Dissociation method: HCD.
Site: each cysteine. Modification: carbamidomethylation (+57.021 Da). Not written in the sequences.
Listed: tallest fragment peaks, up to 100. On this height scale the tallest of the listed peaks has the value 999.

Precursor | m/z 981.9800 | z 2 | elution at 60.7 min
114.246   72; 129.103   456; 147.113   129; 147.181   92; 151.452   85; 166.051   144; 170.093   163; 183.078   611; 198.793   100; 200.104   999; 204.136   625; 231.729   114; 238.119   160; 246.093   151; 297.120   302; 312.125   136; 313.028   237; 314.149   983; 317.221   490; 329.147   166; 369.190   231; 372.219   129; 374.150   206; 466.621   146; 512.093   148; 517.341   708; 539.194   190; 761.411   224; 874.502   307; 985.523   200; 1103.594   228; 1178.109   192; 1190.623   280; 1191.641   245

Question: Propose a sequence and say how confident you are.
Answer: AQNMQEASTQLEDSLLGK
P(correct): 99%

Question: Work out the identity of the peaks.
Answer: y1-H2O (129.103), y1 (147.113), b2-NH3 (183.078), b2 (200.104), y2 (204.136), int(NM) (246.093), b3-NH3 (297.120), b3 (314.149), y3 (317.221), int(QEA) (329.147), int(QNM) (374.150), y5 (517.341), y7 (761.411), y8 (874.502), y9-NH3 (985.523), y10 (1103.594), y11 (1190.623)